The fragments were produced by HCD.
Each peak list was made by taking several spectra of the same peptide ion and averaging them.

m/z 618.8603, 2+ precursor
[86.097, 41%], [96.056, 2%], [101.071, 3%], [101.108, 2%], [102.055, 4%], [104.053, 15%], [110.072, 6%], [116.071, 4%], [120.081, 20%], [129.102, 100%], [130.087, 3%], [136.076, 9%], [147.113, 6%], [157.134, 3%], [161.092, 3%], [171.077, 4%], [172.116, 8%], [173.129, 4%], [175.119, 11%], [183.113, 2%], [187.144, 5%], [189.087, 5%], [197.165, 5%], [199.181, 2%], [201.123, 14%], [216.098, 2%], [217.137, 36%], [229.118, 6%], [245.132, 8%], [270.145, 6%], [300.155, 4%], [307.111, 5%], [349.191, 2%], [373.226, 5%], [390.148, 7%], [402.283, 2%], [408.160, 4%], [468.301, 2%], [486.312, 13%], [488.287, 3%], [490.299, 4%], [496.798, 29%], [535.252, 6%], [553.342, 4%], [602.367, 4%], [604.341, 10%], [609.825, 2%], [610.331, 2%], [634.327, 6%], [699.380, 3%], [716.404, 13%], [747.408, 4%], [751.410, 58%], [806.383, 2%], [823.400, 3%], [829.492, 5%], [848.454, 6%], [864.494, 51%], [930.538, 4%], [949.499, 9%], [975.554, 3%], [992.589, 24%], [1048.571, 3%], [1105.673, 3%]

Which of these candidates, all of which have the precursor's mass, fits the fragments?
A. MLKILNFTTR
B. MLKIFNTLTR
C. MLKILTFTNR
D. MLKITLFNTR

Which one? B, MLKIFNTLTR. Per candidate, the matched b and y ions number 10 for A, 12 for B, 10 for C and 10 for D.

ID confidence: confident
Fragment matches:
L/I immonium 86.097
K immonium 101.108
M immonium 104.053
F immonium 120.081
y_1 175.119
internal NT 216.098
a_2 217.137
b_2 245.132
b_3 373.226
b_4-H2O 468.301
b_4 486.312
y_8-NH3²⁺ 488.287
y_4 490.299
y_8²⁺ 496.798
y_9²⁺ 553.342
y_5 604.341
y_6 751.410
y_7 864.494
y_8-NH3 975.554
y_8 992.589
y_9 1105.673